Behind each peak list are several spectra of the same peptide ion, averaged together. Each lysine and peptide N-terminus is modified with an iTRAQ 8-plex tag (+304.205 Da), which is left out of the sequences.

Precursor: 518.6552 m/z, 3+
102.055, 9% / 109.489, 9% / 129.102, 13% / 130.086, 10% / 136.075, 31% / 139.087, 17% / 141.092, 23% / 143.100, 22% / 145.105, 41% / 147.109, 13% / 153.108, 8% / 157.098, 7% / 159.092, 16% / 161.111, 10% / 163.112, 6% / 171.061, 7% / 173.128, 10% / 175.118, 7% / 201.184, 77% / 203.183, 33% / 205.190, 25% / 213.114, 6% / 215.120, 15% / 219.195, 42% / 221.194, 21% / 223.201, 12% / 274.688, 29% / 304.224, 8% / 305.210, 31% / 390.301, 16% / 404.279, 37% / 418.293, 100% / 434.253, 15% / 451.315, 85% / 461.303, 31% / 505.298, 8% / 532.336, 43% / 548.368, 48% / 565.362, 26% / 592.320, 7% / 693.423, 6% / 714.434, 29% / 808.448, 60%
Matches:
1) IFAGDVVPK | secure
PTMs: only the fixed ones | Bond coverage: 6 of 8 | Stretches of unproven order: A3-G4
Fragment matches:
102.055, 9% (?) / 109.489, 9% (?) / 129.102, 13% (?) / 130.086, 10% (?) / 136.075, 31% (?) / 139.087, 17% (?) / 141.092, 23% (?) / 143.100, 22% (?) / 145.105, 41% (?) / 147.109, 13% (?) / 153.108, 8% (?) / 157.098, 7% (?) / 159.092, 16% (?) / 161.111, 10% (?) / 163.112, 6% (?) / 171.061, 7% (?) / 173.128, 10% (?) / 175.118, 7% (?) / 201.184, 77% (?) / 203.183, 33% (?) / 205.190, 25% (?) / 213.114, 6% (?) / 215.120, 15% (?) / 219.195, 42% (?) / 221.194, 21% (?) / 223.201, 12% (?) / 274.688, 29% (y2^2) / 304.224, 8% (?) / 305.210, 31% (tag ion) / 390.301, 16% (a1) / 404.279, 37% (?) / 418.293, 100% (b1) / 434.253, 15% (?) / 451.315, 85% (y1) / 461.303, 31% (?) / 505.298, 8% (?) / 532.336, 43% (?) / 548.368, 48% (y2) / 565.362, 26% (b2) / 592.320, 7% (?) / 693.423, 6% (b4) / 714.434, 29% (?) / 808.448, 60% (b5)

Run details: Sampled organism(s): Arabidopsis thaliana. Peptides were fragmented with HCD.